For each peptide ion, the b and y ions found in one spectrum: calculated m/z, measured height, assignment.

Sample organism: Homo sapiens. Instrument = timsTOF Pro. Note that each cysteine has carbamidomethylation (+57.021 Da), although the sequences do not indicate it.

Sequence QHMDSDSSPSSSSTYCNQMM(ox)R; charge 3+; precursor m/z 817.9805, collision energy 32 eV
322.154 : 647 y(2)
453.195 : 767 y(3)
695.296 : 999 y(5)
855.327 : 422 y(6)
888.315 : 823 b(8)
936.344 : 633 b(17)++
1018.390 : 429 y(7)
1206.470 : 563 y(9)
1246.464 : 753 b(12)
1293.502 : 162 y(10)
1333.496 : 542 b(13)

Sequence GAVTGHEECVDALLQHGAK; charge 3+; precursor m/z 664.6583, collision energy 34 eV
329.182 : 723 b(4)
412.230 : 293 y(4)
523.262 : 562 b(6)
526.298 : 999 y(10)++
540.289 : 212 y(5)
578.240 : 477 b(11)++
606.314 : 763 y(11)++
652.305 : 350 b(7)
653.373 : 477 y(6)
670.301 : 482 b(13)++
726.843 : 230 b(14)++
735.356 : 350 y(13)++
766.457 : 310 y(7)
781.348 : 321 b(8)
803.886 : 586 y(14)++
832.396 : 482 y(15)++
837.494 : 379 y(8)
882.920 : 482 y(16)++
932.455 : 522 y(17)++
941.378 : 339 b(9)
952.521 : 482 y(9)
1040.447 : 528 b(10)
1155.474 : 166 b(11)
1226.511 : 144 b(12)
1339.595 : 109 b(13)

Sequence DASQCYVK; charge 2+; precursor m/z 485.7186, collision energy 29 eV
274.103 : 735 b(3)
409.245 : 624 y(3)
569.275 : 390 y(4)
697.334 : 385 y(5)
784.366 : 999 y(6)

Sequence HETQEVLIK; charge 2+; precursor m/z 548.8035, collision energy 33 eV
260.197 : 53 y(2)
267.109 : 100 b(2)
368.156 : 137 b(3)
373.281 : 88 y(3)
472.349 : 88 y(4)
496.215 : 159 b(4)
601.392 : 57 y(5)
625.258 : 663 b(5)
724.326 : 999 b(6)
729.451 : 52 y(6)
830.498 : 228 y(7)
837.410 : 466 b(7)
950.494 : 75 b(8)
959.541 : 137 y(8)

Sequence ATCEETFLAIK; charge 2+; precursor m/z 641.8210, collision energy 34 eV
331.234 : 947 y(3)
444.318 : 603 y(4)
591.208 : 870 b(5)
591.386 : 913 y(5)
692.256 : 388 b(6)
692.434 : 723 y(6)
821.477 : 999 y(7)
950.519 : 525 y(8)
952.408 : 689 b(8)
1110.550 : 672 y(9)

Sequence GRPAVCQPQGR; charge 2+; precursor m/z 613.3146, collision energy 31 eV
214.130 : 397 b(2)
457.252 : 684 y(4)
481.288 : 497 b(5)
585.310 : 309 y(5)
641.319 : 370 b(6)
745.341 : 320 y(6)
769.377 : 447 b(7)
844.409 : 199 y(7)
915.447 : 386 y(8)
994.489 : 287 b(9)
1012.499 : 999 y(9)
1051.510 : 315 b(10)

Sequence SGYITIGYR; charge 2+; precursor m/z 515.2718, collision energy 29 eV
308.124 : 252 b(3)
395.204 : 212 y(3)
508.288 : 647 y(4)
522.256 : 207 b(5)
609.336 : 999 y(5)
722.420 : 722 y(6)
885.483 : 30 y(7)
942.504 : 142 y(8)

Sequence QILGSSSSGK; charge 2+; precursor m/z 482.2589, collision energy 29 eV
204.134 : 441 y(2)
378.198 : 349 y(4)
465.230 : 401 y(5)
609.284 : 453 y(7)
722.368 : 999 y(8)
835.452 : 449 y(9)

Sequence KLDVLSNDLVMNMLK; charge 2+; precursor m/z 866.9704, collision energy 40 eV
357.213 : 681 b(3)
456.282 : 613 b(4)
505.280 : 908 y(4)
656.398 : 583 b(6)
735.389 : 409 y(6)
885.468 : 530 b(8)
963.500 : 923 y(8)
1077.543 : 999 y(9)
1164.575 : 325 y(10)
1604.839 : 288 y(14)

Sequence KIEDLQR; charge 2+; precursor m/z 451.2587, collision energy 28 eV
416.262 : 266 y(3)
486.256 : 339 b(4)
531.289 : 194 y(4)
660.331 : 999 y(5)
727.398 : 312 b(6)
773.415 : 549 y(6)

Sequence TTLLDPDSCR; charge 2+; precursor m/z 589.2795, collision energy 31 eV
422.182 : 689 y(3)
634.261 : 949 y(5)
749.288 : 829 y(6)
862.372 : 999 y(7)
975.456 : 869 y(8)

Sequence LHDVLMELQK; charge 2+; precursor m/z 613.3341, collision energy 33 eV
251.150 : 874 b(2)
275.171 : 807 y(2)
366.177 : 774 b(3)
388.255 : 849 y(3)
517.298 : 682 y(4)
578.330 : 383 b(5)
648.339 : 758 y(5)
709.370 : 882 b(6)
761.423 : 999 y(6)
838.413 : 475 b(7)
860.491 : 583 y(7)
951.497 : 733 b(8)
975.518 : 549 y(8)
1079.555 : 666 b(9)
1112.577 : 566 y(9)

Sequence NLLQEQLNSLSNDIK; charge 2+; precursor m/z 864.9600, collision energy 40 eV
228.134 : 999 b(2)
341.218 : 877 b(3)
469.277 : 309 b(4)
489.267 : 539 y(4)
576.299 : 877 y(5)
598.320 : 323 b(5)
689.383 : 647 y(6)
726.378 : 453 b(6)
776.415 : 554 y(7)
839.462 : 855 b(7)
890.458 : 704 y(8)
1003.542 : 510 y(9)
1040.537 : 259 b(9)
1131.600 : 733 y(10)
1260.643 : 316 y(11)
1354.696 : 359 b(12)
1388.702 : 546 y(12)
1501.786 : 367 y(13)

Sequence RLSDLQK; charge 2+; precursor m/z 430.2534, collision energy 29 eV
357.224 : 557 b(3)
472.251 : 999 b(4)
503.282 : 682 y(4)
585.336 : 873 b(5)
590.314 : 431 y(5)
703.398 : 610 y(6)
713.394 : 963 b(6)